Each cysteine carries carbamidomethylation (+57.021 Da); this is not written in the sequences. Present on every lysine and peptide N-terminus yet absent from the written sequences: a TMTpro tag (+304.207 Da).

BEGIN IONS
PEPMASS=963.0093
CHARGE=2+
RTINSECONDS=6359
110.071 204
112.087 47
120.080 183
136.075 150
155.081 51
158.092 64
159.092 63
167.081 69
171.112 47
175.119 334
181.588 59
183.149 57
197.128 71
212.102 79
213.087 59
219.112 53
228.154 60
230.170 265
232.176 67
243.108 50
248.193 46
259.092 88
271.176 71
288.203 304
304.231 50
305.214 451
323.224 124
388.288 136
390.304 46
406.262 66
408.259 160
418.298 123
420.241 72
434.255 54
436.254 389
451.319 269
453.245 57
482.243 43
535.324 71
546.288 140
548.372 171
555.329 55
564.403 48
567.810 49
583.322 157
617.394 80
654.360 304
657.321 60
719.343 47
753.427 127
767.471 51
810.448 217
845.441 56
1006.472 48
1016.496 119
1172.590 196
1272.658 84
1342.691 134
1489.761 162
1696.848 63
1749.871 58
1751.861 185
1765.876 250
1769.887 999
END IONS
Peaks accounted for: 175.119: y1+; 288.203: y2+; 546.288: y4+; 845.441: y7+; 1016.496: y9+; 1172.590: y11+; 1342.691: y13+; 1489.761: y14+; 436.254: b1+; 583.322: b2+; 654.360: b3+; 753.427: b4+; 810.448: b5+; 158.092: y1-NH3+; 271.176: y2-NH3+; 657.321: y5-H2O+; 408.259: a1+; 555.329: a2+; 243.108: internal-GNA; 112.087: imm(R-NH3); 120.080: imm(F); 305.214: tag ion
Ranking:
  MFAVGVGNAVEEELR | very strong, 99%
Mods: only the fixed ones
Theoretical neutral mass: 1924.0049 Da
Precursor mass error: -0.4 ppm
Protein: Matrilin-1 (Matn1, P51942)
Residues: 410-424
Taxon: Mus musculus

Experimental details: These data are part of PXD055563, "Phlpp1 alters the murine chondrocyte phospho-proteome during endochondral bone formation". The biological source of the sample is Mus musculus. Enzyme used for proteolysis: trypsin. The spectra were recorded on Orbitrap Fusion Lumos.